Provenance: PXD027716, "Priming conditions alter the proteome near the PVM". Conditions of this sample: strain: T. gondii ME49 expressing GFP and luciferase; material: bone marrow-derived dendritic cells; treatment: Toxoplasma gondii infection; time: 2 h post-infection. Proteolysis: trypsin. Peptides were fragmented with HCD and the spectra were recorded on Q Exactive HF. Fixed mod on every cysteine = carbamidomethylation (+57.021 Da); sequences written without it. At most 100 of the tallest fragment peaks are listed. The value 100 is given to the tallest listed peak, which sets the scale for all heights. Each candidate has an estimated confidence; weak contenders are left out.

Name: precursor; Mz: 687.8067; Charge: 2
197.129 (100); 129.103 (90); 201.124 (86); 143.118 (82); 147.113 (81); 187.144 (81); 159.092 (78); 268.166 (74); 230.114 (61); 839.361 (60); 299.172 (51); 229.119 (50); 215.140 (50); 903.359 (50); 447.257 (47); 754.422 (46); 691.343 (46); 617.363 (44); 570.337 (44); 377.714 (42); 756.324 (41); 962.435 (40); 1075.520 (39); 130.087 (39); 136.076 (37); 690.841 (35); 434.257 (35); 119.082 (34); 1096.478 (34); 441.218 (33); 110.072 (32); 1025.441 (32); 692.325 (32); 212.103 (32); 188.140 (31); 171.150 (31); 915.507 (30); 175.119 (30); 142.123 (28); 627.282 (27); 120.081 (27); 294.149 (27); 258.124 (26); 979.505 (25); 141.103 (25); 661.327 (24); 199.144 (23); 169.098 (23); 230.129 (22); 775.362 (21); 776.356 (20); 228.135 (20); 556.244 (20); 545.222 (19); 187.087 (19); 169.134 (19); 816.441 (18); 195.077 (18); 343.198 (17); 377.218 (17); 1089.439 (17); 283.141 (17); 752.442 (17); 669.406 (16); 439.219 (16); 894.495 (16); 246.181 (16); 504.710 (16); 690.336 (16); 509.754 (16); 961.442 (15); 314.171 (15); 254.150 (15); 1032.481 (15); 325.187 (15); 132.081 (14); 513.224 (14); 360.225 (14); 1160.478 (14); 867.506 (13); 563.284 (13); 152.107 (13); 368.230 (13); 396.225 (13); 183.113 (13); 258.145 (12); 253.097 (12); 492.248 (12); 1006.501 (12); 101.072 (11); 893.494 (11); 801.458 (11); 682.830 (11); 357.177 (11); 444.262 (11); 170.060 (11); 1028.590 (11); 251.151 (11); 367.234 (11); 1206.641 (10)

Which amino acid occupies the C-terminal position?
Lysine (K).

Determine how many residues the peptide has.
11 amino acid residues.

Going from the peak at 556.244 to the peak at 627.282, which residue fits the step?
Peak-to-peak difference 71.038; matches alanine (A), residue mass 71.037.

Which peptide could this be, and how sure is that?
LTAWM[+15.9949]EADFM[+15.9949]K
ID confidence: 0.99
Not ruled out: none found

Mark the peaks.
{"147.11": "y1", "294.15": "y2", "441.22": "y3", "556.24": "y4", "627.28": "y5", "756.32": "y6", "903.36": "y7", "1089.44": "y8", "545.22": "y8 2+", "1160.48": "y9", "215.14": "b2", "129.10": "y1-H2O", "130.09": "y1-NH3", "377.22": "y3-CH4SO", "492.25": "y4-CH4SO", "563.28": "y5-CH4SO", "692.33": "y6-CH4SO", "839.36": "y7-CH4SO", "1025.44": "y8-CH4SO", "513.22": "y8-CH4SO 2+", "1096.48": "y9-CH4SO", "197.13": "b2-H2O", "268.17": "b3-H2O", "187.14": "a2", "120.08": "immonium F", "159.09": "immonium W"}